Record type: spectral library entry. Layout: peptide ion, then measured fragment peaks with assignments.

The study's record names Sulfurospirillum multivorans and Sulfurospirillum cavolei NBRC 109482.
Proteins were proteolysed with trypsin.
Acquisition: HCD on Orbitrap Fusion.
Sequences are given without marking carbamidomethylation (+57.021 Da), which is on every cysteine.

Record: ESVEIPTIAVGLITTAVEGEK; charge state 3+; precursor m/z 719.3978
120.081 <18>,
129.102 <17> (y1-H2O),
136.076 <15>,
147.076 <27>,
147.113 <10> (y1),
171.113 <10> (int(AV)),
173.453 <42>,
187.144 <11> (int(TI-CO)),
215.139 <14> (int(TI)),
229.118 <15> (int(VE)),
280.129 <12>,
298.140 <24> (b3-H2O),
333.177 <20> (y3),
383.229 <21> (int(PTIA)),
426.229 <10>,
427.182 <32> (b4-H2O),
445.193 <20> (b4),
462.220 <20> (y4),
482.297 <13> (int(PTIAV)),
539.320 <11> (int(PTIAVG)),
540.267 <19> (b5-H2O),
558.278 <17> (b5),
561.288 <21> (y5),
632.325 <28> (y6),
652.404 <12>,
673.401 <10>,
733.373 <39> (y7),
738.368 <13> (b7-H2O),
756.378 <13> (b7),
799.916 <11>,
834.421 <100> (y8),
869.462 <10> (b8),
929.463 <10>,
940.499 <15> (b9),
947.505 <53> (y9),
1060.589 <19> (y10),
1096.589 <13> (b11),
1117.610 <58> (y11),
1216.680 <13> (y12),
1287.714 <11> (y13)
P(correct): 0.99

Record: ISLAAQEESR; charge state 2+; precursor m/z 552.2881
129.102 <5>,
147.113 <3>,
157.134 <7> (int(LA-CO)),
173.129 <27> (a2),
173.454 <2>,
175.119 <4> (y1),
183.113 <7> (b2-H2O),
185.129 <11> (int(LA)),
200.103 <2> (int(AQ)),
201.123 <32> (b2),
251.175 <2>,
254.150 <2> (int(SLA-H2O)),
256.166 <2> (int(LAA)),
262.151 <12> (y2),
272.160 <11> (int(SLA)),
296.197 <29> (b3-H2O),
314.208 <7> (b3),
325.187 <4>,
343.198 <6> (int(SLAA)),
357.250 <3> (a4),
360.170 <3> (y6++),
377.206 <2>,
385.245 <4> (b4),
391.194 <8> (y3),
452.231 <5> (y8++),
516.278 <2>,
520.237 <18> (y4),
630.285 <4> (y5-H2O),
631.268 <4> (y5-NH3),
648.296 <34> (y5),
684.296 <2>,
702.305 <2> (y6-NH3),
719.333 <85> (y6),
753.406 <3>,
773.343 <3> (y7-NH3),
790.370 <100> (y7),
903.454 <47> (y8),
972.476 <4> (y9-H2O),
990.486 <57> (y9),
1000.471 <3>
P(correct): 0.99